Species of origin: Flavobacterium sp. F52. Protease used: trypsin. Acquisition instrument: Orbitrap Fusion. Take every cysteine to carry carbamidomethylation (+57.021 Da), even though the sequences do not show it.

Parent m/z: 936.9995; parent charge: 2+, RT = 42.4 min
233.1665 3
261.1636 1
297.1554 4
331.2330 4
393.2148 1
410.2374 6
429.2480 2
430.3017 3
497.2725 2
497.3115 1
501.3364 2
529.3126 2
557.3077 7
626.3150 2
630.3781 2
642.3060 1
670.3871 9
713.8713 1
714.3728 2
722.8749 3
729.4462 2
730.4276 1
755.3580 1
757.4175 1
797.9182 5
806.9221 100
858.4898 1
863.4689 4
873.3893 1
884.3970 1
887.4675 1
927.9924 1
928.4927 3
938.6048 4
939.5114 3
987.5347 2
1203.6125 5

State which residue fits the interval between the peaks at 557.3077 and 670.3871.
A gap of 113.0794 fits leucine or isoleucine (L/I), residue mass 113.0841.

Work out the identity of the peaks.
331.23 y3; 430.30 y4; 501.34 y5; 630.38 y6; 729.45 y7; 858.49 y8; 987.53 y9; 1203.61 y11; 722.87 y13(2+); 806.92 y15(2+); 863.47 y16(2+); 261.16 b2; 429.25 b4; 557.31 b5; 670.39 b6; 757.42 b7; 713.87 y13-H2O(2+); 714.37 y13-NH3(2+); 797.92 y15-H2O(2+); 233.17 a2; 529.31 a5; 927.99 parent-H2O(2+); 928.49 parent-NH3(2+); 297.16 internal PAQ; 410.24 internal LPAQ; 497.27 internal PAQLS; 626.32 internal PAQLSE

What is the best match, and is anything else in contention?
FLPAQLSEEEVEAVIAK
Match confidence: 0.99

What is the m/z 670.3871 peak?
m/z 670.3871 is due to b6, that is, the first 6 residues (FLPAQL), charge 1+.

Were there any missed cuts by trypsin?
The peptide contains none.

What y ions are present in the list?
y3, y4, y5, y6, y7, y8, y9, y11, y13, y15 and y16.